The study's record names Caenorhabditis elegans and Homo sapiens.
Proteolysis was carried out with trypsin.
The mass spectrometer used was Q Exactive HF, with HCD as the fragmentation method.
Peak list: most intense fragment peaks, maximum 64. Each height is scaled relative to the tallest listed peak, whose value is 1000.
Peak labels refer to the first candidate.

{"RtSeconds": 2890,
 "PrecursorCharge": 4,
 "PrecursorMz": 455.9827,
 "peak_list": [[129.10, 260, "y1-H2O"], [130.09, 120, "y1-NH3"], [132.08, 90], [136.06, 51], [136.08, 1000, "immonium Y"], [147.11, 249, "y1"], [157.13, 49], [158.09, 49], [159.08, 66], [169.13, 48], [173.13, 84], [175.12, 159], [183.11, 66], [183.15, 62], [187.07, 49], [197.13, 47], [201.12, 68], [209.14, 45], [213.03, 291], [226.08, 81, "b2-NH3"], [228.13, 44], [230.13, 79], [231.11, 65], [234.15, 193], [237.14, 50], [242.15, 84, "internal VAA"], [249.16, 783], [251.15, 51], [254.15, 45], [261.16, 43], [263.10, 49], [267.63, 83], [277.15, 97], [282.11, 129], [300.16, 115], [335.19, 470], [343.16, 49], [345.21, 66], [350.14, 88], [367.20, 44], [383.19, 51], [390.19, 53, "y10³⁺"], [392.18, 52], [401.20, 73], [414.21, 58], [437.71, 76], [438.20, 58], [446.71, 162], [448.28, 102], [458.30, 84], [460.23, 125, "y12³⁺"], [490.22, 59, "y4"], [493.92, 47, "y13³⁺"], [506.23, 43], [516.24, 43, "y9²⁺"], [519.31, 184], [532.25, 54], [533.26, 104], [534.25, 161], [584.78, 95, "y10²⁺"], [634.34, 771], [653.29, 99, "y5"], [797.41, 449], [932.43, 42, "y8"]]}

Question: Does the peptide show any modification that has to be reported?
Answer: No, none to report.

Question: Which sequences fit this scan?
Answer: {"NQVTPLHVAAHYNNDK": "99%"}
Probably co-isolated: LYDAITSK (2+), giving y2 (234.15); b2 (277.15); y3 (335.19); b3 (392.18); y4 (448.28); y5 (519.31); y6 (634.34); y7 (797.41)